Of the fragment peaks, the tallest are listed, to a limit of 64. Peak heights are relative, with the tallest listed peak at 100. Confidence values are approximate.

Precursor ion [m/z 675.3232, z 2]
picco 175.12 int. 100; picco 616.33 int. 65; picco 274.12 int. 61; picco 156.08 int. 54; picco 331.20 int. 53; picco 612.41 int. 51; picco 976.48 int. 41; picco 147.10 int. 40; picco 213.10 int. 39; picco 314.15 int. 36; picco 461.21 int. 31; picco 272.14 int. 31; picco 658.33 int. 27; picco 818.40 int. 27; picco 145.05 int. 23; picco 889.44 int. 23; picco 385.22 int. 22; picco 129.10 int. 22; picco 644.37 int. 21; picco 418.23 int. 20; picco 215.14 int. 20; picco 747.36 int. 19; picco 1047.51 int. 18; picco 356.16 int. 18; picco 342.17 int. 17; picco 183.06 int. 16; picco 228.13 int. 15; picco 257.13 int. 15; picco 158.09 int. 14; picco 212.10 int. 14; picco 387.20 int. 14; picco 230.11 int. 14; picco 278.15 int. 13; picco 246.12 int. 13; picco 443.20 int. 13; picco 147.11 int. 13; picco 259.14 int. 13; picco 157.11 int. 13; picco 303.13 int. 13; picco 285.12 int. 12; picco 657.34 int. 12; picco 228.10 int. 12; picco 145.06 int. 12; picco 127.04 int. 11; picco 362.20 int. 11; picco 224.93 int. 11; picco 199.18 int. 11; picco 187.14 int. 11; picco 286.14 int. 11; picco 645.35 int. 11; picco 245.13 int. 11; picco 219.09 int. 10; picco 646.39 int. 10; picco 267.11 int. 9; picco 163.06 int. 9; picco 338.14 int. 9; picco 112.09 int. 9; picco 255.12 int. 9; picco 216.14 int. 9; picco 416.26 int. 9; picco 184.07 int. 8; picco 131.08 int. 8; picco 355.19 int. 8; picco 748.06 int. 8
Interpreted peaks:
  147.11 y(1)+
  331.20 y(3)+
  418.23 y(4)+
  616.33 y(6)+
  747.36 y(7)+
  818.40 y(8)+
  889.44 y(9)+
  976.48 y(10)+
  1047.51 y(11)+
  145.06 b(2)+
  303.13 b(4)+
  129.10 y(1)-H2O+
  216.14 y(2)-H2O+
  184.07 b(3)-H2O+
  285.12 b(4)-H2O+
  356.16 b(5)-H2O+
  212.10 internal-GTA-H2O
  230.11 internal-GTA
  286.14 internal-PTS
Interpretation: GSGTASAAMPTSPSK (secure, 99%)
Modifications: none; Formula: C54H92N16O22S; Error: +1.9 ppm; Bond coverage: 10 of 14; Organism: Chlamydomonas reinhardtii; Observed mass: 1348.632 Da; Order taken from the database: G1-S2, G3-T4, P10-T11, P13-S14

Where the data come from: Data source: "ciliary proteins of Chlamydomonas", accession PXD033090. This one is from Chlamydomonas reinhardtii. Sample details: strain: 21gr (CC-1690, mt+); genotype: wild type; material: cilia. The proteins had been digested by trypsin. Measured on Q Exactive HF (HCD).